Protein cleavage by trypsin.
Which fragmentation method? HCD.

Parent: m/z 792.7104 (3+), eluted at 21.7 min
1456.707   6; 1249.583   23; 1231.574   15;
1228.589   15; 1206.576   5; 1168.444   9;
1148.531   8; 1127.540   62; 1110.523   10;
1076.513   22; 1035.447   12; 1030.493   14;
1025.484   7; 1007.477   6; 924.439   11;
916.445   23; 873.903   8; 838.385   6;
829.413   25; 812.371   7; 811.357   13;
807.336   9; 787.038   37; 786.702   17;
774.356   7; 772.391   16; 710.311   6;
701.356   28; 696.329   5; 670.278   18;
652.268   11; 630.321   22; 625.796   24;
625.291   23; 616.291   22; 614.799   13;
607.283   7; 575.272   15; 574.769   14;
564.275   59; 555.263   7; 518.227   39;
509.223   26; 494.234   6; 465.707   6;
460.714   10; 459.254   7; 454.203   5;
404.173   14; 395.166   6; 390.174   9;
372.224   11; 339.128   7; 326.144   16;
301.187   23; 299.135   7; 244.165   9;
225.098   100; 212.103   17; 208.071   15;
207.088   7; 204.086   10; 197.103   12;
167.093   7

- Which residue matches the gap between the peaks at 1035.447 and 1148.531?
  Gap 113.084: leucine or isoleucine (L/I), residue mass 113.084.

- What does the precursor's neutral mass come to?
  2375.109 Da, obtained as 3 × (m/z − 1.00728).

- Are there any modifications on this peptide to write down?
  None.

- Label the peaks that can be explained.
  y2+ +PK at 244.165, y3+ +G at 301.187, y4+ +A at 372.224, y5+ +S at 459.254, y7+ +GN at 630.321, y8+ +A at 701.356, y9+ +A at 772.391, y10+ +G at 829.413, y11+ +S at 916.445, y12+ +N at 1030.493, y13+ +P at 1127.540, y13++ at 564.275, y14+ +T at 1228.589, y14++ at 614.799, y16+ +DI at 1456.707, y23++ at 1076.513, b2+ +SH at 225.098, b3+ +T at 326.144, b7+ at 670.278, b8+ +H at 807.336, b8++ at 404.173, b9++ +L at 460.714, b10+ +D at 1035.447, b10++ at 518.227, b11+ +I at 1148.531, b11++ at 574.769, b12+ +T at 1249.583, b12++ at 625.291, b15++ +PNS at 774.356, b17++ +GA at 838.385, b18++ +A at 873.903, y13-NH3+ at 1110.523, b2-H2O+ at 207.088, b4-H2O+ at 395.166, b7-H2O+ at 652.268, b10-H2O++ at 509.223, b12-H2O+ at 1231.574, b12-H2O++ at 616.291, a2+ at 197.103, prec-H2O+++ at 786.702, prec-NH3+++ at 787.038, internal PN at 212.103, internal PNS at 299.135, b11++ 13C at 575.272, b12++ 13C at 625.796

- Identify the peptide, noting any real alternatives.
  #1 SHTSEGAHLDITPNSGAAGNSAGPK: very high

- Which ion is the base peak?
  You are looking at b2+ at m/z 225.098, which corresponds to the first 2 residues (SH), charge 1+.